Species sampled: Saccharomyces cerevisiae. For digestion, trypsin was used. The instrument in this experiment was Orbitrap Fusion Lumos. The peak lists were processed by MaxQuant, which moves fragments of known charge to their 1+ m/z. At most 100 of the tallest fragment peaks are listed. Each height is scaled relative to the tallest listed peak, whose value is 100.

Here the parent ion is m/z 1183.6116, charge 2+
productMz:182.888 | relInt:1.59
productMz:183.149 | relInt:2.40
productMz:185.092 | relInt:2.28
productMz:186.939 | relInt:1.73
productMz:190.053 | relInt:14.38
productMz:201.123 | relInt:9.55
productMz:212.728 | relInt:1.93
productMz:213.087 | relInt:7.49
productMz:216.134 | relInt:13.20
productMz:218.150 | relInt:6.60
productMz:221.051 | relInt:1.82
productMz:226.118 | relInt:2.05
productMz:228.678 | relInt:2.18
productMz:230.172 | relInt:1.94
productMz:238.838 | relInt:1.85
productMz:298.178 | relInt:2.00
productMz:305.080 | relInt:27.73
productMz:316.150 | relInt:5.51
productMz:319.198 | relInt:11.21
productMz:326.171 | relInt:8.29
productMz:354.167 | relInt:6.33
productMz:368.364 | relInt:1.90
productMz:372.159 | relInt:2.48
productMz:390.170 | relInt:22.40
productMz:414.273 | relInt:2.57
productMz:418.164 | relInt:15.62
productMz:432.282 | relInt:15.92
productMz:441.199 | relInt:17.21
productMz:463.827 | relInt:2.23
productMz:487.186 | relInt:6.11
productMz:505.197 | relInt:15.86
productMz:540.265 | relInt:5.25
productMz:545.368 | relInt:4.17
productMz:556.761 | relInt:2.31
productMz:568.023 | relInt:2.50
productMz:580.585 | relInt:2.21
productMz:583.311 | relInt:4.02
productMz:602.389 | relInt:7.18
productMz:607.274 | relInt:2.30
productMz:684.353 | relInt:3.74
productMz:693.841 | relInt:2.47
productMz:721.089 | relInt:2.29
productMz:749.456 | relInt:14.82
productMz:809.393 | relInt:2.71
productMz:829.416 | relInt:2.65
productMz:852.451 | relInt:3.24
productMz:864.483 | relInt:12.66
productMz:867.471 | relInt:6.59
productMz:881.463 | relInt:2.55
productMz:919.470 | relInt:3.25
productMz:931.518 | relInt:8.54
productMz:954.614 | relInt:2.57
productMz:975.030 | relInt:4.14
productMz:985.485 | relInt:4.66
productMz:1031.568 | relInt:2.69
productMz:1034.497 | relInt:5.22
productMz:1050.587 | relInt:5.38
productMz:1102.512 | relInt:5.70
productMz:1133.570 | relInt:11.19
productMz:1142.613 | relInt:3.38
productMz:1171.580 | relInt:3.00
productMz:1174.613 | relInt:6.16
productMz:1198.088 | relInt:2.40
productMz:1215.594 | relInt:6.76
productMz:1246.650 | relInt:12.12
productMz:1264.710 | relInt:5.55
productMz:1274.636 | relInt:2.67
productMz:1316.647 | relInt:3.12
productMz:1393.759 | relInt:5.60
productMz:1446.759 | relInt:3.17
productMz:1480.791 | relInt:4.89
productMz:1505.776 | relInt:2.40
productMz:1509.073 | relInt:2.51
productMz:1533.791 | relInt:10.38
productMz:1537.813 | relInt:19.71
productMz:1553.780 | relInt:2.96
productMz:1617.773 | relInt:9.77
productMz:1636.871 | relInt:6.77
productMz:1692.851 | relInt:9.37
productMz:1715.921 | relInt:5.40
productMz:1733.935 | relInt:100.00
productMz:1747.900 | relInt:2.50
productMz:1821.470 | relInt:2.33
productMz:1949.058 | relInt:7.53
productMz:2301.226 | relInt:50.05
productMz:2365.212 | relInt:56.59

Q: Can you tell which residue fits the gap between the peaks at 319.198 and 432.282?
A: gap=113.084; residue=leucine or isoleucine (L/I); residue mass=113.084

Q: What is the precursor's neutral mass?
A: 2365.209 Da, found by subtracting 1.00728 from the m/z and multiplying the difference by 2.

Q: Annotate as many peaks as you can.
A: 218.150: y(2) +AK; 319.198: y(3) +T; 432.282: y(4) +L; 545.368: y(5) +I; 602.389: y(6) +G; 749.456: y(7) +F; 864.483: y(8) +D; 1050.587: y(10) +SV; 1264.710: y(12) +IT; 1393.759: y(13) +E; 1480.791: y(14) +S; 1537.813: y(15) +G; 1636.871: y(16) +V; 1733.935: y(17) +P; 867.471: y(17) 2+; 931.518: y(18) 2+ +K; 1949.058: y(19) +S; 975.030: y(19) 2+; 1031.568: y(20) 2+ +I; 190.053: b(1) +[Acetyl]-M[Oxidation]; 305.080: b(2) +D; 418.164: b(3) +I; 505.197: b(4) +S; 829.416: b(7) +KPV; 1102.512: b(10) +GSE; 1215.594: b(11) +I; 1316.647: b(12) +T; 1617.773: b(15) +SVD; 809.393: b(15) 2+; 201.123: y(2)-NH3; 414.273: y(4)-H2O; 1715.921: y(17)-H2O; 354.167: b(3)-CH4SO; 441.199: b(4)-CH4SO; 487.186: b(4)-H2O; 1553.780: b(15)-CH4SO; 390.170: a(3); 1174.613: parent-H2O 2+; 216.134: int SK; 316.150: int DIS; 583.311: int PVGSEI

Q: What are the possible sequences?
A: [Acetyl]-M[Oxidation]DISKPVGSEITSVDFGILTAK
Probability correct: 0.99

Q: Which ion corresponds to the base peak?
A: m/z 1733.935 is due to y(17), that is, the last 17 residues (PVGSEITSVDFGILTAK), charge 1+.

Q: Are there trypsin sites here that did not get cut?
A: No missed cleavages.